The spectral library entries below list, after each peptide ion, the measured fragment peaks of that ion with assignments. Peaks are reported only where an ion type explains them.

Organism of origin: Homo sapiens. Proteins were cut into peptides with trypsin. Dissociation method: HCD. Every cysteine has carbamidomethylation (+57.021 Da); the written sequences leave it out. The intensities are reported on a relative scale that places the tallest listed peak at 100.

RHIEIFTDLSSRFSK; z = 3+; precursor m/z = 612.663
110.071	14	imm(H)
120.080	100	imm(F)
129.102	17	y1-H2O
130.086	14	y1-NH3
147.112	25	y1
536.294	63	b4
624.349	15	y5
649.376	66	b5
711.376	69	y6
824.465	42	y7
939.498	45	y8
1012.536	44	b8
1040.539	44	y9
Est. probability: 0.99

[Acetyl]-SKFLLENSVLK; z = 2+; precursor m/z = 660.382
120.081	11	imm(F)
129.102	12	y1-H2O
147.112	12	y1
240.133	6	b2-H2O
258.145	83	b2
260.196	7	y2
387.200	5	b3-H2O
405.212	57	b3
518.298	8	b4
560.343	14	y5
671.372	4	y6-H2O
689.383	29	y6
802.468	46	y7
915.551	47	y8
1062.619	100	y9
Est. probability: 0.98